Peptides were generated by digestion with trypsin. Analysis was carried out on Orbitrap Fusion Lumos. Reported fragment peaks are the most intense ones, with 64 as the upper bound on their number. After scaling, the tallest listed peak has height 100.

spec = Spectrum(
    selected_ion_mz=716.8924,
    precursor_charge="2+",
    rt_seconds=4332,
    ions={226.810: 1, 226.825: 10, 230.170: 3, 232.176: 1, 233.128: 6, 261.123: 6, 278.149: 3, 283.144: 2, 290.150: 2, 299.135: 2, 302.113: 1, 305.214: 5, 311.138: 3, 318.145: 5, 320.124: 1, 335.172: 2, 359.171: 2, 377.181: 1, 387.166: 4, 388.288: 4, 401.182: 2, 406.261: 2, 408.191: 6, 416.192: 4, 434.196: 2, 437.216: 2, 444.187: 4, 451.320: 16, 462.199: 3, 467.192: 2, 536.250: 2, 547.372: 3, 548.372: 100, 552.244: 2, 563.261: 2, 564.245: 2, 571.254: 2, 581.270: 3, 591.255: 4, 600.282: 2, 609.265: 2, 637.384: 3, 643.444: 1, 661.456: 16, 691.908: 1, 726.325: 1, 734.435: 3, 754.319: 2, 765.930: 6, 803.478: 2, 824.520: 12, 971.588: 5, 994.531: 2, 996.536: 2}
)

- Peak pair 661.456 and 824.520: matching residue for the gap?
  The interval measures 163.064 and matches tyrosine (Y), residue mass 163.063.

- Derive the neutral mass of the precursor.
  The m/z less the proton mass (1.00728), all multiplied by 2, is 1431.770 Da.

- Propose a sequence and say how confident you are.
  GSGPYFYLPK[+304.2071], probability 99%

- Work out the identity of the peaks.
  int. PY-CO (233.128), int. PY (261.123), int. YF-CO (283.144), b4 (299.135), tag ion (305.214), int. YF (311.138), int. GPY (318.145), int. PYF (408.191), b5-H2O (444.187), y1 (451.320), b5 (462.199), y2 (548.372), int. PYFY (571.254), a6 (581.270), b6-H2O (591.255), b6 (609.265), y3-H2O (643.444), y3 (661.456), b7-H2O (754.319), y4 (824.520), y5 (971.588)

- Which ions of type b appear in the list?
  b4, b5 and b6.

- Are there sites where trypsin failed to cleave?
  There are none.